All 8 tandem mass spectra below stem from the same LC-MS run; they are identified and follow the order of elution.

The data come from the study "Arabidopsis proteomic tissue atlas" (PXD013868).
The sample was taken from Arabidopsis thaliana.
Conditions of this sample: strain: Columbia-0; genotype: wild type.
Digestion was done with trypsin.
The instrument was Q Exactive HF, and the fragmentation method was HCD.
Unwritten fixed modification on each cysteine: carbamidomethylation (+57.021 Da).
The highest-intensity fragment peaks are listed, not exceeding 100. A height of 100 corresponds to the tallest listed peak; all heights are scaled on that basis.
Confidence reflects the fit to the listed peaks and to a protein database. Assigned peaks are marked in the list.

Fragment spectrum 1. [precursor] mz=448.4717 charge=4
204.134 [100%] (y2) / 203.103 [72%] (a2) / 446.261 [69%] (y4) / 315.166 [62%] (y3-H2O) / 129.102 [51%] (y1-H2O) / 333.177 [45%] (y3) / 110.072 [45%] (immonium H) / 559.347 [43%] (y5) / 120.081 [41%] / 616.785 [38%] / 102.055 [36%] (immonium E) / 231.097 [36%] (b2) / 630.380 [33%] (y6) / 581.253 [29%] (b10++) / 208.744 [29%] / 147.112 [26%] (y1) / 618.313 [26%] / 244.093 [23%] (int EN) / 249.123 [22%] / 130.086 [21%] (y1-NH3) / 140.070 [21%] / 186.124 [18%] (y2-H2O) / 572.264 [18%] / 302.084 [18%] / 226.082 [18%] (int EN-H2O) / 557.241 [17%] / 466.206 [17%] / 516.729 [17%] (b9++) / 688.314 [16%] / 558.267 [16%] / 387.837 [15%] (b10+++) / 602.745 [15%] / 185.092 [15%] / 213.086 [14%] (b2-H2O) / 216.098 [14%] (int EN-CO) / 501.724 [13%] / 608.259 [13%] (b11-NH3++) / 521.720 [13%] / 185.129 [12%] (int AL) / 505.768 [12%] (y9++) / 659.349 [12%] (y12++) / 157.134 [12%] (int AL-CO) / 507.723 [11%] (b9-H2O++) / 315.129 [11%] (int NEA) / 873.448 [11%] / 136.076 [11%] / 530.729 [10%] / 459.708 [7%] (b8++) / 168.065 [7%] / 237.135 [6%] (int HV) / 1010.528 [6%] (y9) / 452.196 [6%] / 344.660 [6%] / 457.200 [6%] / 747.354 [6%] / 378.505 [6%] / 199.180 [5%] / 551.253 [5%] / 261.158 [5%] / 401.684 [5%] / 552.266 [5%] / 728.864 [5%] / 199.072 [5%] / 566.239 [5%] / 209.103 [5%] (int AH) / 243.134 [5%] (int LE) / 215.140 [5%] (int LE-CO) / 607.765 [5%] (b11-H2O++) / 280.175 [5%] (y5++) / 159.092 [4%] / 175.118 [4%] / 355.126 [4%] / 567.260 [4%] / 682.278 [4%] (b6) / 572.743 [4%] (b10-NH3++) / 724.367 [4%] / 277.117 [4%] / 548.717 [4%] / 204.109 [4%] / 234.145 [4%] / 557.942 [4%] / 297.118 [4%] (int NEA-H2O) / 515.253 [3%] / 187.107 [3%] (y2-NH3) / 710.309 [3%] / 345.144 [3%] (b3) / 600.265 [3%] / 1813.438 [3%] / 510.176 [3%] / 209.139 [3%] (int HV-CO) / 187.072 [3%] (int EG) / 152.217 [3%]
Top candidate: TENEAHVHNEALLEGK
Chance of being right: 0.99
Elemental formula: C75H119N23O28

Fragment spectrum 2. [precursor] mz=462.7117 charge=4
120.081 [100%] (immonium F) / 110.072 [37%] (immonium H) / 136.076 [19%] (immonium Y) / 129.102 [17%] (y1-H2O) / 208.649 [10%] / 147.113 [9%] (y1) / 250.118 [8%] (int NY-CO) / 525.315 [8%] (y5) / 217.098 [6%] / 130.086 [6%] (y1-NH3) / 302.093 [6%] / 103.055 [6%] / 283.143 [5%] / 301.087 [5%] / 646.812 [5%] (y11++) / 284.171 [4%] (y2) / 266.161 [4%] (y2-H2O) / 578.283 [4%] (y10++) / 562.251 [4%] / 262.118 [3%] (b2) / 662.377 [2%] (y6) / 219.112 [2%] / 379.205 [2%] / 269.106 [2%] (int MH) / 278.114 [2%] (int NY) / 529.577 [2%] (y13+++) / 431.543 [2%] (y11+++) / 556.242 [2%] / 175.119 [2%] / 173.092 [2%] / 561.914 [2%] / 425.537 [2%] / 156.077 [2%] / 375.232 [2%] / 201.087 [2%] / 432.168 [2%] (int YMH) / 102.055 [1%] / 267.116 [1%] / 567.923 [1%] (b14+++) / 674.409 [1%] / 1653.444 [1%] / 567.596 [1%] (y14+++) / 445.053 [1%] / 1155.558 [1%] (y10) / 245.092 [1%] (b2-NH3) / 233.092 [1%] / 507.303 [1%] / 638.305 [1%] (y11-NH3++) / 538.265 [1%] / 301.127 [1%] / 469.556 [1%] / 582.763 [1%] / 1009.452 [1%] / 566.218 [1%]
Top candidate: FNYMHYDNTHGAIHK
Chance of being right: 0.99
Elemental formula: C83H114N24O23S

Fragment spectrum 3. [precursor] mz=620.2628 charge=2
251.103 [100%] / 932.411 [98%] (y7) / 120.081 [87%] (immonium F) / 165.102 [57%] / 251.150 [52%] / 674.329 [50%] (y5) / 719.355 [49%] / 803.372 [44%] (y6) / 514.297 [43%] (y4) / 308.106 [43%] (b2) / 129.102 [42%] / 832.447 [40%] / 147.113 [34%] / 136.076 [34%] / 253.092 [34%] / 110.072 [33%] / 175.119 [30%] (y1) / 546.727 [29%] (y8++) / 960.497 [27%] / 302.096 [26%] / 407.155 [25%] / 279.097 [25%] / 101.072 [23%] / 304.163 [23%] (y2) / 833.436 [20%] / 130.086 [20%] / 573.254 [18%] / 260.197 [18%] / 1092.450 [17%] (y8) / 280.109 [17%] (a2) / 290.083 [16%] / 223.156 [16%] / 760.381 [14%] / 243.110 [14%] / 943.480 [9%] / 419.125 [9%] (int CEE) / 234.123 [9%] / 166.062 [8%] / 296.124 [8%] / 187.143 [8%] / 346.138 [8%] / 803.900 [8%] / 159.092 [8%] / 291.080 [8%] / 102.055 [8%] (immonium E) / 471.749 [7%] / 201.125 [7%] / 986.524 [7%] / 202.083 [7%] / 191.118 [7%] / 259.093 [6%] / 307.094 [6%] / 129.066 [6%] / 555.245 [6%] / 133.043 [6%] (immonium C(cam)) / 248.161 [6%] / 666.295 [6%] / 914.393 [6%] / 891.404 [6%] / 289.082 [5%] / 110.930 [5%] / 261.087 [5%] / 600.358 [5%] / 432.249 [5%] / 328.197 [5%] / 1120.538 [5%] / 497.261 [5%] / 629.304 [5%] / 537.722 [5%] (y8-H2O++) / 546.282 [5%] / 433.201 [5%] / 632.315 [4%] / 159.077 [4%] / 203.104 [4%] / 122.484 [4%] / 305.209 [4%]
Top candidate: FCEECPLER
Chance of being right: 0.99
Elemental formula: C51H78N14O18S2
Likely also present: DYQLSNEEIK, charge 2, m/z 619.80; its peaks: y1 147.113, y2 260.197, b2 279.097, b3 407.155, y6 719.355, y7 832.447, y8 960.497

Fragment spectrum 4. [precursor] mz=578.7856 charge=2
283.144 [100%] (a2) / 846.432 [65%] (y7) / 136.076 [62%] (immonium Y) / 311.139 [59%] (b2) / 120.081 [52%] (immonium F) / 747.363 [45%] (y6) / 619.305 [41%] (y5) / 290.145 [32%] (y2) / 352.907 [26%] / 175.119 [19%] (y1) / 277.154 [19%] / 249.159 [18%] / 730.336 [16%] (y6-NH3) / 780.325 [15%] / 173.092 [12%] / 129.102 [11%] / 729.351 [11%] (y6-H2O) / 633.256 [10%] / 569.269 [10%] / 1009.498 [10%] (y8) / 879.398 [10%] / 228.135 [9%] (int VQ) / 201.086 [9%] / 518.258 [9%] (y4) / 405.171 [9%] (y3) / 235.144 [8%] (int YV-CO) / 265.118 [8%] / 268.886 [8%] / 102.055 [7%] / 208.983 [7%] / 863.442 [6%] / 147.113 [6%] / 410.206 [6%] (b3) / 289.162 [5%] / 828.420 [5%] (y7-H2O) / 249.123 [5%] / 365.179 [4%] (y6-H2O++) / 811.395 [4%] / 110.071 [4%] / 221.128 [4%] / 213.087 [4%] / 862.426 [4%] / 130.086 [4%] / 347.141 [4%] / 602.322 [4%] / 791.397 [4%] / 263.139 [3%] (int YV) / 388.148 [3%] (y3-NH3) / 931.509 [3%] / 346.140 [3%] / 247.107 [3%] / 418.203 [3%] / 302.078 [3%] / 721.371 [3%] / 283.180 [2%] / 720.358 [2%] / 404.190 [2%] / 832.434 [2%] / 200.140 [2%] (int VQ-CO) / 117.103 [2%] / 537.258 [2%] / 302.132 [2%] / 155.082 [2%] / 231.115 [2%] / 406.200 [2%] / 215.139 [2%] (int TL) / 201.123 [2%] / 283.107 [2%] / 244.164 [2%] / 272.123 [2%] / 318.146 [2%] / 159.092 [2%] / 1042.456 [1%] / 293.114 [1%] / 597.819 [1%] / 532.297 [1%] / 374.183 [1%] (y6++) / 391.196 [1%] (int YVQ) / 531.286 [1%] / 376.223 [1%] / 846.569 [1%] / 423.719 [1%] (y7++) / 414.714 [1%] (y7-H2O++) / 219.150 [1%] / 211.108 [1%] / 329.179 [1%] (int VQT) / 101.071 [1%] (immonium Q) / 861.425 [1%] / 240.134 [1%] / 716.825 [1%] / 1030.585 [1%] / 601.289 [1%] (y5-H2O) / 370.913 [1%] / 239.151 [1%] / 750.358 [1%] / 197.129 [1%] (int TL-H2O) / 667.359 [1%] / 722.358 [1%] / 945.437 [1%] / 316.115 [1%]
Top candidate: FYVQTLDDR
Chance of being right: 0.99
Elemental formula: C52H77N13O17

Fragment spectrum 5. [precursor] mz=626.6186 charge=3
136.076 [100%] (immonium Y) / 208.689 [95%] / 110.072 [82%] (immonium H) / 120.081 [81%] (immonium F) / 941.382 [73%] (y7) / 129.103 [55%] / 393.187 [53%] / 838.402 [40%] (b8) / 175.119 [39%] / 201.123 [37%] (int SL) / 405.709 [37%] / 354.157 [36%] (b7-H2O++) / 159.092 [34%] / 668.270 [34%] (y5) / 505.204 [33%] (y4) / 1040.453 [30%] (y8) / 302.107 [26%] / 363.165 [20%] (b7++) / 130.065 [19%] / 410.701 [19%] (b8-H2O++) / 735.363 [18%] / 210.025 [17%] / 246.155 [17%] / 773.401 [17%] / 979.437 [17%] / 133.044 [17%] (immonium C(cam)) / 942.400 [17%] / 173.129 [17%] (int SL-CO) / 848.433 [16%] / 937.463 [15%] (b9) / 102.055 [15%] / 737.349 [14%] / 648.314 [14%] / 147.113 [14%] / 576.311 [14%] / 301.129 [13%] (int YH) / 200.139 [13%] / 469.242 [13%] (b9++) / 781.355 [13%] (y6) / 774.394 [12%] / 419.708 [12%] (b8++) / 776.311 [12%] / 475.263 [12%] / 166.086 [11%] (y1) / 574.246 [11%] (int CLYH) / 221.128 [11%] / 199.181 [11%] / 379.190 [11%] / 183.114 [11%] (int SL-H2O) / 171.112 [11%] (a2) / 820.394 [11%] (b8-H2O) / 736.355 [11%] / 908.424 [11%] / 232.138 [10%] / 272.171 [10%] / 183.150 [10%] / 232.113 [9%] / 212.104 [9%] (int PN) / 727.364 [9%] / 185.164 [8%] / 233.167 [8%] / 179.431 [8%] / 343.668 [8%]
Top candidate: TPNTHSSLVCLYHSDF
Chance of being right: 0.90
Elemental formula: C82H120N22O27S
Organism: Arabidopsis thaliana

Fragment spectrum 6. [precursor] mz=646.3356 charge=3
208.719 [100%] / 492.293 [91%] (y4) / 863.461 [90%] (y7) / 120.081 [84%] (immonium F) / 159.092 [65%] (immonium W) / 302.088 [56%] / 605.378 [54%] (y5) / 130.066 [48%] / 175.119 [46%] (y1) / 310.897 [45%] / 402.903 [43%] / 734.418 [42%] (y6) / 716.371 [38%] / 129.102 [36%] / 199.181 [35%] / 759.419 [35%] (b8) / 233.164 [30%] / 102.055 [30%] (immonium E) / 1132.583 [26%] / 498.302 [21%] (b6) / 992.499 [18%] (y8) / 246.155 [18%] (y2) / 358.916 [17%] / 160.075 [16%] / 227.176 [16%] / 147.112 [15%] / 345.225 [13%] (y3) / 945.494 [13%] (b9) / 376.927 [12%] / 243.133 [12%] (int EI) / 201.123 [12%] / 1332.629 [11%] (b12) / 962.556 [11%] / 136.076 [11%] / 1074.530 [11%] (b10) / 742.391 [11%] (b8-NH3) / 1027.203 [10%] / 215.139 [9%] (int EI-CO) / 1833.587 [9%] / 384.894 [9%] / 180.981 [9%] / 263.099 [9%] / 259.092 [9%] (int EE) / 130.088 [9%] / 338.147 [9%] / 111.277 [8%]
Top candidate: KAAGGLFNWEEEIFVAR
Chance of being right: 0.99
Elemental formula: C90H133N23O25

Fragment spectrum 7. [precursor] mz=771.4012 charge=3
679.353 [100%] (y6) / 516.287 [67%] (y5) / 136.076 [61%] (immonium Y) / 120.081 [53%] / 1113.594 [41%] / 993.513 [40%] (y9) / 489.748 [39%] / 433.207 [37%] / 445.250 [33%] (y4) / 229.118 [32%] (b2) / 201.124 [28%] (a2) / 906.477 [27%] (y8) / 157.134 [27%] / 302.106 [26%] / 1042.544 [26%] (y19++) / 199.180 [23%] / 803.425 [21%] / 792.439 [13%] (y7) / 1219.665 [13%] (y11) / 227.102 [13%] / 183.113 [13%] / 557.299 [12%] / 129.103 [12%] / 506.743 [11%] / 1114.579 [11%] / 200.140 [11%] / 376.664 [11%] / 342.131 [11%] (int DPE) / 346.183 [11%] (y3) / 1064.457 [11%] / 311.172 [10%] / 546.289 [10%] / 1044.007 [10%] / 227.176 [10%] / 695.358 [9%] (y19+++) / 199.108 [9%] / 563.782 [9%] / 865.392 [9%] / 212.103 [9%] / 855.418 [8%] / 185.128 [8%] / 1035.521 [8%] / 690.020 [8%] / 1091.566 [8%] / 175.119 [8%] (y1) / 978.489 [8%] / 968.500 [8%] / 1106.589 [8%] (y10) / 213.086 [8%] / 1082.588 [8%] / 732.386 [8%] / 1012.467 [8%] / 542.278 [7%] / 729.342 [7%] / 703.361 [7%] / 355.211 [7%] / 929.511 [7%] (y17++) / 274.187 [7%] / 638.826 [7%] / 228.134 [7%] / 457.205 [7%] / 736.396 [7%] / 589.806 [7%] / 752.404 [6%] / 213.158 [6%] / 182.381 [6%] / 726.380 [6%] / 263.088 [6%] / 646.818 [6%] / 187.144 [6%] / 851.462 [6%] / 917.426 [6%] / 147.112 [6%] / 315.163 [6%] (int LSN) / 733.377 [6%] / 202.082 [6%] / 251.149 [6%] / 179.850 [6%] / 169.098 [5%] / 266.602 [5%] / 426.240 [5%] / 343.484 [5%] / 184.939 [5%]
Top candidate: LDPEDTATHILLSNLYAVNGR
Chance of being right: 0.99
Elemental formula: C101H162N28O34

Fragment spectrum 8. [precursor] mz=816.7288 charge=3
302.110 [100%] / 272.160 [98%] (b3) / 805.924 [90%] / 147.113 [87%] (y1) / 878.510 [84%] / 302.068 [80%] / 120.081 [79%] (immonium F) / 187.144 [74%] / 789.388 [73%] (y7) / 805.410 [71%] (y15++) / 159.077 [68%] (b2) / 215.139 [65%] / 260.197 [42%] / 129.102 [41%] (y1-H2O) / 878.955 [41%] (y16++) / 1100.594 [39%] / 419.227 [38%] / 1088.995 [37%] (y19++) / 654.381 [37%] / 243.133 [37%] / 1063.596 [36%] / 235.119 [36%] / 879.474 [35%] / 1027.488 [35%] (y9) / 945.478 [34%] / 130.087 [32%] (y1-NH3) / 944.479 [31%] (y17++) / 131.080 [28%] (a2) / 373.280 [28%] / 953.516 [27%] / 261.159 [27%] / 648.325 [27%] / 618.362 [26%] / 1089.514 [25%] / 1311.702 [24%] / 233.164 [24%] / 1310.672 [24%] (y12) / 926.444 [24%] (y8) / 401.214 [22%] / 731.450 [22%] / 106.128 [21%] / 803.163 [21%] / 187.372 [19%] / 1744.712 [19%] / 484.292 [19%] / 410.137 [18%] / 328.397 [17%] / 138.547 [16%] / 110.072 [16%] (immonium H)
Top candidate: SAIECMFGLEGLLTHPQSSGWK
Chance of being right: 0.90
Elemental formula: C108H166N28O33S2
Likely also present: HPWNIMTTSADEGQFLNMLIK, charge 3, m/z 816.07; its peaks: b2 235.119, y2 260.197, y3 373.280, y5 618.362, b5 648.325, y6 731.450, y7 878.510, y9 1063.596